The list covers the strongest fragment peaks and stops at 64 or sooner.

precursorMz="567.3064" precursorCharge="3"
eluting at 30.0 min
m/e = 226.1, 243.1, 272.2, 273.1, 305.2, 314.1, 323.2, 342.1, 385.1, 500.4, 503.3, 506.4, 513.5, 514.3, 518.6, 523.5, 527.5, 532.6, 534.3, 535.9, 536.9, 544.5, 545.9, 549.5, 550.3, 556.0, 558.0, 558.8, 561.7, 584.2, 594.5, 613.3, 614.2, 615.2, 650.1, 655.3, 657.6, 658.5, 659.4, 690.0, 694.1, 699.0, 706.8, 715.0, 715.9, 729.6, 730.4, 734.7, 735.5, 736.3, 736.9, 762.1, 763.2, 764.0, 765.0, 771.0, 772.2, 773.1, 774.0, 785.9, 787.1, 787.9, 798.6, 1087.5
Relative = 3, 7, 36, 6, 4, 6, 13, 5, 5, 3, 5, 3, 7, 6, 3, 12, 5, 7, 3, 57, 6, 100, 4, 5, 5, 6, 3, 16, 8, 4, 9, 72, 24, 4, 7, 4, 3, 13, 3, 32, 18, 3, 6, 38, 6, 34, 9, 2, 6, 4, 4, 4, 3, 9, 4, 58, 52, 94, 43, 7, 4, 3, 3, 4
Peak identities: b8 2+ 544.5 | y5 613.3 | b11 2+ 715.0 | y2 272.2 | y11 2+ 729.6 | y5 iso1 614.2 | y10 2+ 694.1 | y7 2+ 558.8 | y9 2+ 658.5 | y6 2+ 523.5 | y8 2+ 594.5 | b2 243.1 | b3 314.1 | b4 385.1 | b8 1087.5 | b6 584.2 | b7 655.3 | b10 2+ 657.6 | b2-NH3 226.1
Top hit: NQAAQAAK(+304.21)PEDPR (almost certain, 99%)
Mods: a TMTpro tag on K8 | Matched intensity: 43% | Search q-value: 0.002 | Residues the ladder does not order: N1-Q2, P9-E10, P12-R13

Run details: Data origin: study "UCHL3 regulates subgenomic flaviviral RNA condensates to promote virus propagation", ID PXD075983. Source species: Homo sapiens. Digestion of the proteins employed trypsin. Run on Q Exactive HF, fragmented with CID. Fragment m/z values are accurate only to about 0.5.